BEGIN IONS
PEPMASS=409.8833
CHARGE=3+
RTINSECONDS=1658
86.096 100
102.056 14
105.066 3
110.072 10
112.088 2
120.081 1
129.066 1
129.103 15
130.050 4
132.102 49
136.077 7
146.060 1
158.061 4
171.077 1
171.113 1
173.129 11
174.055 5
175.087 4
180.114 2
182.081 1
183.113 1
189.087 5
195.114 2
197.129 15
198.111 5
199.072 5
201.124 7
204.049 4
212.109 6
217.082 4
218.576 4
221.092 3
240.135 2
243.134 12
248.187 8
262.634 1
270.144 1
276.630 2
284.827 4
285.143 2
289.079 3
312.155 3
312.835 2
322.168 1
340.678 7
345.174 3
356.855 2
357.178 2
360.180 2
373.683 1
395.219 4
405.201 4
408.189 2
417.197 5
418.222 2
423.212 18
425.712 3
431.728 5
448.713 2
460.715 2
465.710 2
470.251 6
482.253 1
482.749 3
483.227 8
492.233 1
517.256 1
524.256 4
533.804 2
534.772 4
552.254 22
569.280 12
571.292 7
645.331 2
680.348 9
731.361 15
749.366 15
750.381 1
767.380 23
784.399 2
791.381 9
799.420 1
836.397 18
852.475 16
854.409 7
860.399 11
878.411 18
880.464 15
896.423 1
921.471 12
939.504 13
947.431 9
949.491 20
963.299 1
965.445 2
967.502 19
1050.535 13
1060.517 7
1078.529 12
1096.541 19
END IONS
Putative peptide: REHEKSLSEI
ID confidence: confident
Elemental formula: C51H86N16O19
Monoisotopic mass: 1226.6255 Da
Precursor error: +2.1 ppm
Intensity explained: 60%
Backbone bonds with an ion: 7 of 9
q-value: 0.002
Protein: Uveal autoantigen with coiled-coil domains and ankyrin repeats (UACA, Q9BZF9)
Residues: 655-664
Taxon: Homo sapiens
Fragment ions: 86.096: Imm-L/I | 102.056: Imm-E | 110.072: Imm-H | 112.088: Imm-R-NH3 | 132.102: y1 | 173.129: internal SL-CO | 183.113: internal SL-H2O | 189.087: internal SE-CO | 199.072: internal SE-H2O | 201.124: internal SL | 212.109: b3^2 | 217.082: internal SE | 243.134: y2-H2O | 276.630: b4^2 | 340.678: b5^2 | 395.219: a3 | 405.201: b3-H2O | 417.197: internal SLSE | 423.212: b3 | 431.728: b7-H2O^2 | 524.256: a4 | 552.254: b4 | 680.348: b5 | 749.366: b6-H2O | 767.380: b6 | 852.475: a7 | 880.464: b7 | 939.504: a8 | 949.491: b8-H2O | 967.502: b8 | 1078.529: b9-H2O | 1096.541: b9

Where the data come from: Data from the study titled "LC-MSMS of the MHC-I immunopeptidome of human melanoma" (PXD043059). The sample was prepared from Homo sapiens. The sample: extract: MHC class I immunoprecipitated peptides. The peptides under study were measured in the absence of a protease digestion step. The mass spectrometer was orbitrap.